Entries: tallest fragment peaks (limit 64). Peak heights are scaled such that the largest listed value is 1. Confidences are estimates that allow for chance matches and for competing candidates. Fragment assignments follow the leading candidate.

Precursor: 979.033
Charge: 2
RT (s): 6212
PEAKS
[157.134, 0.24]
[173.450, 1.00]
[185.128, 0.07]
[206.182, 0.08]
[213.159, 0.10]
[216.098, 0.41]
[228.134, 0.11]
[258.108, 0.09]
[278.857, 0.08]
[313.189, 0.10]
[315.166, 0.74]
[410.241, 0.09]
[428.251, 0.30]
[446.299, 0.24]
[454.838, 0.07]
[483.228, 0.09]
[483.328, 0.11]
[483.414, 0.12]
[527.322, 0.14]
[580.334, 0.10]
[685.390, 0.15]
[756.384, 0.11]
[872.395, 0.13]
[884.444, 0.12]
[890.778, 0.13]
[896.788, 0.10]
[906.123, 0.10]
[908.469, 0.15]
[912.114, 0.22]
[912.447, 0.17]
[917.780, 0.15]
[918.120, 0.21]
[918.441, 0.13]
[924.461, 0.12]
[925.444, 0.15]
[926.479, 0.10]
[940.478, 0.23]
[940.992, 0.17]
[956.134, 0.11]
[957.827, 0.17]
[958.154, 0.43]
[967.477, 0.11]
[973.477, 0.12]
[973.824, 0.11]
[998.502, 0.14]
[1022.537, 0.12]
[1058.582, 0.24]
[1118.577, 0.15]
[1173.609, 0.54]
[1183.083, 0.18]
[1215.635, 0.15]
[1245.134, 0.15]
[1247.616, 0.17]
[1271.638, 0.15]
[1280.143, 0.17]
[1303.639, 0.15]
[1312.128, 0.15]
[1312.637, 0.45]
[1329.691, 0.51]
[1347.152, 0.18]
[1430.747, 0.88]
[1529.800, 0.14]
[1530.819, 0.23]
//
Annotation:
446.30,y4
1058.58,y10
1173.61,y11 +D
1329.69,y13 +GV
1430.75,y14 +T
1529.80,y15 +V
216.10,b2 +SQ
315.17,b3 +V
428.25,b4 +L
527.32,b5 +V
685.39,b7 +TG
410.24,b4-H2O
313.19,internal-QAI
Peptide call: SQVLVTGVDGNEQAISLVK, 0.99
PTMs: none
Elemental formula: C84H145N23O30
Monoisotopic mass: 1956.0528 Da
Explained intensity: 35%
Neutral mass: 1956.051 Da

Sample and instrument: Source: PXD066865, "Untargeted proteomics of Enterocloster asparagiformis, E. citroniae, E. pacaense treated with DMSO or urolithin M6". Study of urolithin metabolism by gut Enterocloster species. Cultures of E. asparagiformis, E. citroniae and E. pacaense were treated with urolithin M6 or DMSO vehicle, and untargeted proteomics was used to find proteins induced by the urolithin, leading to a 10-hydroxy urolithin dehydroxylase operon (uxd). Sample conditions: material: cell lysate; treatment: vehicle (DMSO); time: 4 h. Digestion was done with trypsin. The instrument used was Orbitrap Fusion.